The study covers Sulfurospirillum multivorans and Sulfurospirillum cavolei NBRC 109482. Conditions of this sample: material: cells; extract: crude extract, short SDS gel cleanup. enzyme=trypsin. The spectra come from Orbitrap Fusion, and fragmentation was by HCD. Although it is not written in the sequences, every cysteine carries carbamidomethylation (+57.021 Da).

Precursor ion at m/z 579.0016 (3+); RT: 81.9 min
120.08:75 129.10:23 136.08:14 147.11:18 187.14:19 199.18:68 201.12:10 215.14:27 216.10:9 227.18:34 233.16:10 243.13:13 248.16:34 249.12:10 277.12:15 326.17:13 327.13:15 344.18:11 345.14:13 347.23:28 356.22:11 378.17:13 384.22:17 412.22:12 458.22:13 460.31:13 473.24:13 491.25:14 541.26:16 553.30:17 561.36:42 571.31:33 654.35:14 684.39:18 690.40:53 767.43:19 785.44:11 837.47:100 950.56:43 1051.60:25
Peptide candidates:
1. LIETNITLFETLVTK, probability 0.99
Modified residues: none
Elemental formula: C80H135N17O25
Matched intensity: 90%
Backbone bonds with an ion: 12 of 14
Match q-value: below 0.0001
Protein: Chemotaxis protein (SMUL_2300, A0AA86DYQ9)
Protein positions: 120-134
Measured neutral mass: 1733.983 Da
Annotated peaks: y7 = 837.47, imm F = 120.08, a2 = 199.18, y6 = 690.40, y8 = 950.56, y5 = 561.36, b2 = 227.18, y2 = 248.16, b5 = 571.31, y3 = 347.23, int(IT) = 215.14, y9 = 1051.60, y1-H2O = 129.10, int(IT-CO) = 187.14, b7-H2O = 767.43, b6 = 684.39, y1 = 147.11, b5-H2O = 553.30, int(FE) = 277.12, int(ETN-H2O) = 327.13, int(TLFE) = 491.25, int(FET) = 378.17, y4 = 460.31, int(ETN) = 345.14, int(IE) = 243.13, int(IETN) = 458.22, int(IET-H2O) = 326.17, int(IET) = 344.18, b3 = 356.22, b7 = 785.44, int(FE-CO) = 249.12, int(VT) = 201.12, int(TN) = 216.10